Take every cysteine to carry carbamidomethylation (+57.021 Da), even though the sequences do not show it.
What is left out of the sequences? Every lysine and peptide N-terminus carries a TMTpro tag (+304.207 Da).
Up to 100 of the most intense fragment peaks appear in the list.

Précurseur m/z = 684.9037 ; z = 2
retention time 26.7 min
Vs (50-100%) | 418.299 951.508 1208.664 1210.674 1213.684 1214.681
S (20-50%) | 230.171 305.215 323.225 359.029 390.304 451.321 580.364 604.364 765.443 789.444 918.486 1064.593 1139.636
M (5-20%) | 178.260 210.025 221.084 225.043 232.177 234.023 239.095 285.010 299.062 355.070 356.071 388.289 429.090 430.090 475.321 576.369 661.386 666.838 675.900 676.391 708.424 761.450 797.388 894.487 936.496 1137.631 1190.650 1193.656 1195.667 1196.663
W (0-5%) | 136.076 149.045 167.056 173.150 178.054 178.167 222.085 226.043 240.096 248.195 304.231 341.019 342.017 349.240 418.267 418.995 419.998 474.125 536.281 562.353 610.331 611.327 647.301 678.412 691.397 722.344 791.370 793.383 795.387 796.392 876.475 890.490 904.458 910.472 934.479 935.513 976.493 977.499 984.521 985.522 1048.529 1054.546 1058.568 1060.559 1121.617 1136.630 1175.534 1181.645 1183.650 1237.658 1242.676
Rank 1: LGEGQEK
Probability: 99%
Formula: C47[13C]14H103N11[15N]4O19 | Calculated monoisotopic mass: 1367.7906 Da | Error: +1.7 ppm | Intensity explained: 35% | Backbone bonds with an ion: 6 of 6 | Protein: Perilipin-3 (Plin3, Q9DBG5) | Taxon: Mus musculus | Residues whose order the peaks leave open: none
Fragment ions: y1 = 451.321; y2 = 580.364; y3 = 708.424; y4 = 765.443; y5 = 894.487; y6 = 951.508; b1 = 418.299; b2 = 475.321; b3 = 604.364; b4 = 661.386; b5 = 789.444; b6 = 918.486; y2-H2O = 562.353; y3-NH3 = 691.397; y5-H2O = 876.475; y6-NH3 = 934.479; a1 = 390.304; a3 = 576.369; a5 = 761.450; a6 = 890.490; prec-H2O 2+ = 675.900; prec-NH3 2+ = 676.391; cleaved tag = 305.215

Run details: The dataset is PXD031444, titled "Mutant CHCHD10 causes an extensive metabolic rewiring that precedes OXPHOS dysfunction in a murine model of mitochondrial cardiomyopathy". Biological source: Mus musculus. Proteolysis was carried out with trypsin. How were the spectra acquired? On Orbitrap Fusion Lumos, using HCD.